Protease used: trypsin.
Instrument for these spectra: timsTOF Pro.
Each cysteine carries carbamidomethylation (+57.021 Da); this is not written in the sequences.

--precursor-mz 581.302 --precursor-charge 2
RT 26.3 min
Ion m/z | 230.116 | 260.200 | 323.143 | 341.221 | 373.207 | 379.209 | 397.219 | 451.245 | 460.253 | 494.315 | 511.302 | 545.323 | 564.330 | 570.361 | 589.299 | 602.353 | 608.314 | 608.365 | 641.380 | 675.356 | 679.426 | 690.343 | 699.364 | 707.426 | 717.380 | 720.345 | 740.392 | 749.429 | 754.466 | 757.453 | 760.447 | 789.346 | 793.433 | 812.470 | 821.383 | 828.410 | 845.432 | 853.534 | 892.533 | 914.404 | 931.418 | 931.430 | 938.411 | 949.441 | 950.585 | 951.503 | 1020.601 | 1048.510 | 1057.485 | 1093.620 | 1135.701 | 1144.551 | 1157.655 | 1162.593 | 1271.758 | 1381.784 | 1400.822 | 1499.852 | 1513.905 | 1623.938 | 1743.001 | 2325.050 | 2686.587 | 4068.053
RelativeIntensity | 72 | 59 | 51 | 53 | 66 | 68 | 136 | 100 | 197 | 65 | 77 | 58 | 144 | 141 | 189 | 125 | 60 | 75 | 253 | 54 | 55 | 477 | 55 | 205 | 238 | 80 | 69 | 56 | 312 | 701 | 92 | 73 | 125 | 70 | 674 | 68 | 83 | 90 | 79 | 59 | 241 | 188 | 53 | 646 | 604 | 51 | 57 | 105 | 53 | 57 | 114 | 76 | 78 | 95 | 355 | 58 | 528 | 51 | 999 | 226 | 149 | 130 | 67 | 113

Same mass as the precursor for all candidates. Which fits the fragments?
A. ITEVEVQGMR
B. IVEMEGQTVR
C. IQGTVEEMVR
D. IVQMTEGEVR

Option D.

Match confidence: 99%
Fragment annotation: [(460.253, "y4"), (589.299, "y5"), (690.343, "y6"), (821.383, "y7"), (949.441, "y8"), (1048.510, "y9"), (341.221, "b3"), (931.430, "y8-H2O")]
Probably co-isolated: TQIGAHGKPVIFLHPK (3+), giving b2 230.116, b6 608.314, y5 641.380, y6 754.466, b8 793.433, y7 853.534, y8 950.585, y10 1135.701, y13 1400.822, b14 1499.852, y14 1513.905